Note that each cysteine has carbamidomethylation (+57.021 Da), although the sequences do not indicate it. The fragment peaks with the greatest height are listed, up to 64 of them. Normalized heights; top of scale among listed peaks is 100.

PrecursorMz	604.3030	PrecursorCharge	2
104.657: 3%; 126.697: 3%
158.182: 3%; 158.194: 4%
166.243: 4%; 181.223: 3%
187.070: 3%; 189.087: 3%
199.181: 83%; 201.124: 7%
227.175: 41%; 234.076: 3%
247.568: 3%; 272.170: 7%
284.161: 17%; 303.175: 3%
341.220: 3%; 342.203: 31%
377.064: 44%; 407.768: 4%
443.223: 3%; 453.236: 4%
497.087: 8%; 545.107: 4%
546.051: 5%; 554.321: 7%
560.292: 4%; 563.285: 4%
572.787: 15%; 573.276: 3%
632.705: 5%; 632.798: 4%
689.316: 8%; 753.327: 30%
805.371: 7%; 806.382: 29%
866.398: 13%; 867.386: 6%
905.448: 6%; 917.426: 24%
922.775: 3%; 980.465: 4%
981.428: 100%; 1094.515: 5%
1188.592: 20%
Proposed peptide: LIDWSALM[+15.9949]DK, likely
Precursor neutral mass: 1206.591 Da
Assigned peaks:
104.657: 3% <unassigned>; 126.697: 3% <unassigned>
158.182: 3% <unassigned>; 158.194: 4% <unassigned>
166.243: 4% <unassigned>; 181.223: 3% <unassigned>
187.070: 3% <unassigned>; 189.087: 3% <unassigned>
199.181: 83% <a2>; 201.124: 7% <unassigned>
227.175: 41% <b2>; 234.076: 3% <unassigned>
247.568: 3% <unassigned>; 272.170: 7% <unassigned>
284.161: 17% <unassigned>; 303.175: 3% <unassigned>
341.220: 3% <unassigned>; 342.203: 31% <b3>
377.064: 44% <unassigned>; 407.768: 4% <unassigned>
443.223: 3% <unassigned>; 453.236: 4% <unassigned>
497.087: 8% <unassigned>; 545.107: 4% <unassigned>
546.051: 5% <unassigned>; 554.321: 7% <unassigned>
560.292: 4% <unassigned>; 563.285: 4% <unassigned>
572.787: 15% <unassigned>; 573.276: 3% <unassigned>
632.705: 5% <unassigned>; 632.798: 4% <unassigned>
689.316: 8% <unassigned>; 753.327: 30% <unassigned>
805.371: 7% <unassigned>; 806.382: 29% <unassigned>
866.398: 13% <y7>; 867.386: 6% <unassigned>
905.448: 6% <unassigned>; 917.426: 24% <unassigned>
922.775: 3% <unassigned>; 980.465: 4% <unassigned>
981.428: 100% <y8>; 1094.515: 5% <y9>
1188.592: 20% <unassigned>

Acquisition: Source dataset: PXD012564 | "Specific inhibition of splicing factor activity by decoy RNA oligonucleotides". Material from Homo sapiens was analysed. Sample details: strain: HEK293; material: nuclear extract; extract: biotinylated RNA oligonucleotide pull-down. Proteins were cut into peptides with trypsin. Recorded on Q Exactive. Fragments with a clear isotope pattern were recalculated as singly charged ions.